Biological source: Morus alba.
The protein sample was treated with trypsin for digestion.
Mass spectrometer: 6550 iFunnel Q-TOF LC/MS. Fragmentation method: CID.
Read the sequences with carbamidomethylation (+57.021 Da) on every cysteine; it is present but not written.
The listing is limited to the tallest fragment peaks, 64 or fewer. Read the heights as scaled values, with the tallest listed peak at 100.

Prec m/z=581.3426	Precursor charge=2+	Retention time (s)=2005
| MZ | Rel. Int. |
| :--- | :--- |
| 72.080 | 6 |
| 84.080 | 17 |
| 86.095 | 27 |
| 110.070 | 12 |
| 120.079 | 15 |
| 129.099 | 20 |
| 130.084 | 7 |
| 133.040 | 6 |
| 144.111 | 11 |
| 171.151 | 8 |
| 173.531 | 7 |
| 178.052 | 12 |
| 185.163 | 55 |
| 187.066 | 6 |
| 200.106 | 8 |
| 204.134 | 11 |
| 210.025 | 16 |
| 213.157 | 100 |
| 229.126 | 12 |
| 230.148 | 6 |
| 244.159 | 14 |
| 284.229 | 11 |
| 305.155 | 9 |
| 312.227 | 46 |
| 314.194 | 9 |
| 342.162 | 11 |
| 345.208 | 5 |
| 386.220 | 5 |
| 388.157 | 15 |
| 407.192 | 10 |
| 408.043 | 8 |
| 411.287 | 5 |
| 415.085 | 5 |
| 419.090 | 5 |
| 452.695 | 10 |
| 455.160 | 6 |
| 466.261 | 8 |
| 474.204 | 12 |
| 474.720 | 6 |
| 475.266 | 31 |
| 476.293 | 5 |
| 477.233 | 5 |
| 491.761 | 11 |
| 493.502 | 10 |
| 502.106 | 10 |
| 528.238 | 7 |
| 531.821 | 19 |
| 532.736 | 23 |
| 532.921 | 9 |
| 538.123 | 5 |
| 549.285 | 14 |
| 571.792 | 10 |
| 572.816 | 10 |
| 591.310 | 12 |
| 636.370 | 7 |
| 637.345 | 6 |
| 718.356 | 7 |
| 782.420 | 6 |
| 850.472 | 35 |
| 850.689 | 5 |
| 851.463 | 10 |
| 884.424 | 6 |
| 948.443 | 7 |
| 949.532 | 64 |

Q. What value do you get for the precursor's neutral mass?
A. The expression (m/z − 1.00728) × 2 evaluates to 1160.671 Da.

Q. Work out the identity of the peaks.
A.
| m/z | ion |
|---|---|
| 72.080 | imm(V) |
| 84.080 | imm(K-17) |
| 86.095 | imm(L/I) |
| 130.084 | y1-17 |
| 185.163 | a2 |
| 213.157 | b2 |
| 230.148 | y2-18 |
| 284.229 | a3 |
| 312.227 | b3 |
| 345.208 | y3 |
| 407.192 | DYK internal |
| 466.261 | y8-18^2 |
| 475.266 | y8^2 |
| 477.233 | VVDY internal |
| 531.821 | y9^2 |
| 636.370 | y5 |
| 850.472 | y7 |
| 949.532 | y8 |

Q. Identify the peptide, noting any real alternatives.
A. {"VIVVDYKPTK": "90%"}

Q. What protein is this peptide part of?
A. Stress-response A/B barrel domain-containing protein (L484_026152, W9RGC5, Morus notabilis), residues 97 to 106.

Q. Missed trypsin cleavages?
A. There are none.